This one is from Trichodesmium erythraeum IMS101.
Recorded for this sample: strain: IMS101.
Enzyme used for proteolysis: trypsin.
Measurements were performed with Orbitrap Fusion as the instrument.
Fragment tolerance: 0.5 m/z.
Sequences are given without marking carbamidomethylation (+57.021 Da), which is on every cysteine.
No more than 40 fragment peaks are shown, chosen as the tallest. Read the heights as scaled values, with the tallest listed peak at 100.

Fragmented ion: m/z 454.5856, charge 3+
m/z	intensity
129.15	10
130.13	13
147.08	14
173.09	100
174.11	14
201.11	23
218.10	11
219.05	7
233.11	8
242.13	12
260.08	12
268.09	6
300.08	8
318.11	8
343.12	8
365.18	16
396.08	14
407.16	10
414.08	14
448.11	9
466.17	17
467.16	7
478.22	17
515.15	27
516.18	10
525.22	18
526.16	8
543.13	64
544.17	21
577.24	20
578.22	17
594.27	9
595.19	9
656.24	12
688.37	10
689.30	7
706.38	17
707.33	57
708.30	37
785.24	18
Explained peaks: y1+ = 147.08; y2+ = 260.08; b2-H2O+ = 268.09; b3-H2O+ = 396.08; y3+ = 407.16; b3+ = 414.08; y4+ = 478.22; a4+ = 515.15; b4-H2O+ = 525.22; b4+ = 543.13; b4+ 13C = 544.17; y5+ = 577.24; b5+ = 656.24; y6+ = 706.38; b6+ = 785.24
Likeliest peptide: ERQEIEVAFIK
Confidence: very strong, 99%
PTMs: none
Calculated monoisotopic mass: 1360.7351 Da
Mass error: -0.1 ppm
Cleavages seen: 8 of 10
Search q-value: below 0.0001
Species: Trichodesmium erythraeum
Observed mass: 1360.735 Da